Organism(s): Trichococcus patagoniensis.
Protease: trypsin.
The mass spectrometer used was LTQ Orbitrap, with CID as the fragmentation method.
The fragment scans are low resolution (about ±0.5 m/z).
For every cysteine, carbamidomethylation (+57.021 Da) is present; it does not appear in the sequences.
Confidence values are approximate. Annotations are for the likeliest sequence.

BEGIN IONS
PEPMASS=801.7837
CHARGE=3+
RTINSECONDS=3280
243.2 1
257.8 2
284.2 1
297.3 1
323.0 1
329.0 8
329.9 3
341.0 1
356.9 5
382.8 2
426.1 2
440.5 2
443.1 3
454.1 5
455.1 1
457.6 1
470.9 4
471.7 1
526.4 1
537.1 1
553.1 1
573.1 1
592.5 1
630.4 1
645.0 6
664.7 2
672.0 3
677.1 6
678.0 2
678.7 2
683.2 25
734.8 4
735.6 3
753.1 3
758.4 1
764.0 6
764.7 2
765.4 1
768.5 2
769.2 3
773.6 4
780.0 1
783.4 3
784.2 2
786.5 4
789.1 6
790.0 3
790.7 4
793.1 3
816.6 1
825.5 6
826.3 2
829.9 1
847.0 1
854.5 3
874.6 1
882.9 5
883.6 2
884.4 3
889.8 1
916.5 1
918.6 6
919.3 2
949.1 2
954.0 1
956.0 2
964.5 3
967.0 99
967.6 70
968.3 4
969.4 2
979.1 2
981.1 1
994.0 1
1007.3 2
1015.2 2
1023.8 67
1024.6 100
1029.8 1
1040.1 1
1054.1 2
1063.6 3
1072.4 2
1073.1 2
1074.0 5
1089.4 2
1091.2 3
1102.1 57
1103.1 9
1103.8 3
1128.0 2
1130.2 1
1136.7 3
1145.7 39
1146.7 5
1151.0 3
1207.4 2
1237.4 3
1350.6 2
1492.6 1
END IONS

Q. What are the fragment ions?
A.
y14++: 769.2
y15++: 825.5
y17++: 918.6
y18++: 967.0
y19++: 1023.8
y19+++: 683.2
y21++: 1102.1
y22++: 1145.7

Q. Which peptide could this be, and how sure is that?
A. ISGVNPADISVLMVYVTQGKIAK
Chance of being right: 0.99

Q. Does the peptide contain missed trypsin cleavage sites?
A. Missed cleavages: 1; C-terminal to K20.